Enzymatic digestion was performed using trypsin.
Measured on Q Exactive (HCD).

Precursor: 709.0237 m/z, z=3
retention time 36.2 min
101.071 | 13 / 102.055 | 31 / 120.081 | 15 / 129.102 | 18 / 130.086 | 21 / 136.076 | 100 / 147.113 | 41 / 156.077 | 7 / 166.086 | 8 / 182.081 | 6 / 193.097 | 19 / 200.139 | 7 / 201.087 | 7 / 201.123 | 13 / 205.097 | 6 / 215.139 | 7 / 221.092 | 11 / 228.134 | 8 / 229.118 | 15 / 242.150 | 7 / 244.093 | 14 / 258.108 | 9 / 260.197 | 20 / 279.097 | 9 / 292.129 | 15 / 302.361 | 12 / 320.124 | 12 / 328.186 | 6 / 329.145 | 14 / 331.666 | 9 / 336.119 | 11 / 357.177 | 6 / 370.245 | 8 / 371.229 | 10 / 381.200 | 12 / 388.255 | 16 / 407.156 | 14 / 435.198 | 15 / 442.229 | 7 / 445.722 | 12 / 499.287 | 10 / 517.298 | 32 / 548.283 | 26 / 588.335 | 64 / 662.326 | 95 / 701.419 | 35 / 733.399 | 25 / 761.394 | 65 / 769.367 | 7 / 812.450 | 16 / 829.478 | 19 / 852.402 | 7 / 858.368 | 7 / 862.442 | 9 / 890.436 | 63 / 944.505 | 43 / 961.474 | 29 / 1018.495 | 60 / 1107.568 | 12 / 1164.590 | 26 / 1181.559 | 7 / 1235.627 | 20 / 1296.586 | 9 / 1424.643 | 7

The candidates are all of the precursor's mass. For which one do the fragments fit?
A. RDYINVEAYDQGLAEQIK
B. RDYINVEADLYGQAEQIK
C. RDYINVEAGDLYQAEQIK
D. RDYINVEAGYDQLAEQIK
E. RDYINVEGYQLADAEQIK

Chosen: D (RDYINVEAGYDQLAEQIK). Matching b and y ions: 19 for A, 17 for B, 19 for C, 25 for D and 15 for E.

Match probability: 0.99
Peak annotations: 147.113: y1 | 260.197: y2 | 388.255: y3 | 517.298: y4 | 588.335: y5 | 701.419: y6 | 829.478: y7 | 944.505: y8 | 1107.568: y9 | 1164.590: y10 | 1235.627: y11 | 435.198: b3 | 548.283: b4 | 662.326: b5 | 331.666: b5(2+) | 761.394: b6 | 381.200: b6(2+) | 890.436: b7 | 445.722: b7(2+) | 961.474: b8 | 1018.495: b9 | 1181.559: b10 | 1296.586: b11 | 1424.643: b12 | 769.367: b13(2+) | 129.102: y1-H2O | 130.086: y1-NH3 | 370.245: y3-H2O | 371.229: y3-NH3 | 499.287: y4-H2O | 812.450: y7-NH3 | 733.399: a6 | 862.442: a7 | 193.097: int GY-CO | 200.139: int IN-CO | 201.087: int EA | 201.123: int VE-CO | 221.092: int GY | 228.134: int IN | 229.118: int VE | 242.150: int QL | 244.093: int DQ | 258.108: int EQ | 279.097: int DY | 292.129: int AGY | 329.145: int AEQ | 336.119: int GYD | 357.177: int DQL | 407.156: int YDQ | 442.229: int QLAE | 101.071: imm. Q | 102.055: imm. E | 136.076: imm. Y